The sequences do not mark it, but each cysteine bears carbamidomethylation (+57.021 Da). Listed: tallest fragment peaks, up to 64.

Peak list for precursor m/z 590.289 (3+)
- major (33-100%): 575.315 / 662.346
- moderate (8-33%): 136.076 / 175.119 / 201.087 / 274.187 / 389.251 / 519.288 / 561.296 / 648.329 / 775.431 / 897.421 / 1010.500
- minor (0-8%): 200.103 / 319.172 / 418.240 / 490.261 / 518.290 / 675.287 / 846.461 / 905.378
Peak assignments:
y1 175.119
y3 389.251
y4 518.290
y5 575.315
y6 662.346
y7 775.431
y8 846.461
b8-18 905.378
Match: ASMQQEFTALSGELTR
Confidence in the match: 99%
Modifications: none
Elemental formula: C74H121N21O27S
Explained intensity: 60%
Backbone bonds with an ion: 7 of 15
Protein match: Flagellin (fliC, Q88ES5)
Residues: 110-125
Protein's organism: Pseudomonas putida
Measured neutral mass: 1767.845 Da

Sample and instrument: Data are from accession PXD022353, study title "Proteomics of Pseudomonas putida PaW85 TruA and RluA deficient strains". The biological material was derived from Pseudomonas putida KT2440. Sample details: strain: PaW85 (KT2440 isogenic); material: whole cells; genotype: truA deletion; medium: M9 glucose + casamino acids; time: mid-log phase. The proteins were cleaved with trypsin. The peptides were measured on LTQ Orbitrap XL.